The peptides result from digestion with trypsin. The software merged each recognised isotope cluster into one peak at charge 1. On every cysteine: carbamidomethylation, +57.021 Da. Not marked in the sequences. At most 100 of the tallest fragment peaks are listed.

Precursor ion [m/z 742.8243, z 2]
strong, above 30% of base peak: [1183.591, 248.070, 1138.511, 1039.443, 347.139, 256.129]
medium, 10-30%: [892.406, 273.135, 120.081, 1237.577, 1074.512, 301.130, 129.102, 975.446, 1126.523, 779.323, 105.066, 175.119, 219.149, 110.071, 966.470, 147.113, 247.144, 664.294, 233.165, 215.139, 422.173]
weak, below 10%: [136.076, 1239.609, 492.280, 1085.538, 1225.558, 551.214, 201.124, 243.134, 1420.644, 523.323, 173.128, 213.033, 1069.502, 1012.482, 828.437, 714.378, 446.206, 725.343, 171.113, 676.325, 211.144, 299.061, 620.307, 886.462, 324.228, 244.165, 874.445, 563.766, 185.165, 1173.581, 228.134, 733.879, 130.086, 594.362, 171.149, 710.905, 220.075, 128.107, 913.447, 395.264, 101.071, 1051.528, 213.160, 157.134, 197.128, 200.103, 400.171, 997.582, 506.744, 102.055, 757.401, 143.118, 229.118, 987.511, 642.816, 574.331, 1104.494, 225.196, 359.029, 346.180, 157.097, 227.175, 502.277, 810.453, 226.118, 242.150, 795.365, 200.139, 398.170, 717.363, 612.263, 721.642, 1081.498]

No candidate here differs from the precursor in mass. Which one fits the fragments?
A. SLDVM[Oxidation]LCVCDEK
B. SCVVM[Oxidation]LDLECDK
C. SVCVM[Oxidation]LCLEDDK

Option B: SCVVM[Oxidation]LDLECDK. For the b and y ions, the match counts are 3 for A, 12 for B and 7 for C.

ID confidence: 99%
Labelled peaks: 248.070 b2, 1138.511 y9, 1039.443 y8, 347.139 b3, 892.406 y7, 1237.577 y10, 1074.512 y9-CH4SO, 129.102 y1-H2O, 975.446 y8-CH4SO, 779.323 y6, 147.113 y1, 664.294 y5, 422.173 y3, 551.214 y4, 446.206 b4, 1173.581 y10-CH4SO, 130.086 y1-NH3, 220.075 a2, 102.055 imm E, 346.180 internal VVM[Oxidation]